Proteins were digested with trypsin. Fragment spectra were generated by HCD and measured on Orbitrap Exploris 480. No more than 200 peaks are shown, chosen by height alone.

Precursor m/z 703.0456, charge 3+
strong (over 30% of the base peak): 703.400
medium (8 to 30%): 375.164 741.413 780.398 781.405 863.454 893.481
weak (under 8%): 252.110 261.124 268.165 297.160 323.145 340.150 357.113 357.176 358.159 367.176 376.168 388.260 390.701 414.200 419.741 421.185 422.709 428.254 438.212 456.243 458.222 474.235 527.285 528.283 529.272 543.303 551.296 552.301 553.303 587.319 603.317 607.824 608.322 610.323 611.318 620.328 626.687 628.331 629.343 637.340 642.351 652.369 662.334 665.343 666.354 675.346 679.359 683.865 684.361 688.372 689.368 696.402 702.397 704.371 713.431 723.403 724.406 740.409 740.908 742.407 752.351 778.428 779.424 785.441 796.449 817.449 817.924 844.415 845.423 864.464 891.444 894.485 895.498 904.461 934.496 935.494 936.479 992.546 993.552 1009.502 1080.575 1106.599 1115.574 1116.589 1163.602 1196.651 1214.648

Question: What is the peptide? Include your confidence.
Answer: LGADVATLPYNVITQLANHP (secure, 99%)

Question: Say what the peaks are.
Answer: 780.40 [y7] | 893.48 [y8] | 741.41 [b8] | 781.41 [y7 13C] | 723.40 [b8-H2O] | 438.21 [y4] | 1115.57 [b11] | 740.41 [y13^2+] | 894.49 [y8 13C] | 610.32 [b7-H2O] | 551.30 [y5] | 992.55 [y9] | 628.33 [b7] | 1214.65 [b12] | 474.24 [internal PYNV] | 724.41 [b8-H2O 13C] | 683.87 [y12^2+] | 662.33 [y6-NH3] | 357.18 [b4] | 456.24 [b5] | 587.32 [internal PYNVI] | 252.11 [internal NH] | 684.36 [y12^2+ 13C] | 323.15 [internal ANH] | 740.91 [y13^2+ 13C] | 552.30 [y5 13C] | 679.36 [y6] | 817.45 [y15-H2O^2+] | 817.92 [y15-NH3^2+] | 993.55 [y9 13C] | 367.18 [y3] | 261.12 [internal PY] | 1196.65 [b12-H2O] | 1106.60 [y10] | 421.19 [y4-NH3] | 527.29 [b6] | 675.35 [y12-NH3^2+] | 428.25 [a5] | 390.70 [y7^2+] | 688.37 [internal PYNVIT]

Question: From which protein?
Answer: Probable transaldolase (tal, Q1CZW4), residues 178 to 197.